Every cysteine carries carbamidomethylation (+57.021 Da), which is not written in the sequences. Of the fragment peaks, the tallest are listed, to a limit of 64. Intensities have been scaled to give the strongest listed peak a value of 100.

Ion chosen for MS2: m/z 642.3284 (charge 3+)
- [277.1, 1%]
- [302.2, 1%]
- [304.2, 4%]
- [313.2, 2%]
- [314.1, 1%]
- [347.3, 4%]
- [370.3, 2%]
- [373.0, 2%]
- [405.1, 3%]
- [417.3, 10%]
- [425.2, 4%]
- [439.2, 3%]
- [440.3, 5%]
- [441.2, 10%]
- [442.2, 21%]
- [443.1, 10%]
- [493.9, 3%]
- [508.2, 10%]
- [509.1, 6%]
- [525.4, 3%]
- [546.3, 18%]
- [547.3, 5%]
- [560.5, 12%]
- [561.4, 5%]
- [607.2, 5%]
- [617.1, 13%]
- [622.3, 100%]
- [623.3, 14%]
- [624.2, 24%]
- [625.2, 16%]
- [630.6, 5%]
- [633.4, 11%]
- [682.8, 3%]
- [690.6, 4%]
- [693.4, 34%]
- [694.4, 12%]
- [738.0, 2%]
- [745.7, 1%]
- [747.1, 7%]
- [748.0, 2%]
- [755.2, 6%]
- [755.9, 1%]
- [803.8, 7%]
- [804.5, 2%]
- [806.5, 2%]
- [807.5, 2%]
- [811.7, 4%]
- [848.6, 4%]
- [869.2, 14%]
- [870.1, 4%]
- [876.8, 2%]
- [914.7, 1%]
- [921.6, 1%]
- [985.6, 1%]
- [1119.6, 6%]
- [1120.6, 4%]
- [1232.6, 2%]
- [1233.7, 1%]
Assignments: 304.2: y2 | 417.3: y3 | 546.3: y4 | 693.4: y5 | 347.3: y5^2 | 806.5: y6 | 525.4: y8^2 | 633.4: y10^2 | 747.1: y12^2 | 869.2: y14^2 | 1119.6: b10 | 560.5: b10^2 | 1232.6: b11 | 617.1: b11^2 | 690.6: b12^2 | 811.7: b14^2 | 493.9: b9-H2O^2 | 547.3: y4 iso1 | 694.4: y5 iso1 | 1120.6: b10 iso1 | 1233.7: b11 iso1
Assignment: STMLQVSEKDLFELER (prob. 99%)
Modifications: none; Error: +1.1 ppm; Matched intensity: 37%; Backbone bonds with an ion: 9 of 15; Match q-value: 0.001

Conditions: Taxon: Saccharomyces cerevisiae. Conditions of this sample: material: Snf2-GFP affinity purification; extract: GFP nanobody pull-down, in-gel trypsin digest. Peptides were produced with trypsin as the protease. Instrument | Orbitrap Fusion. The fragment scans are low resolution (about ±0.5 m/z).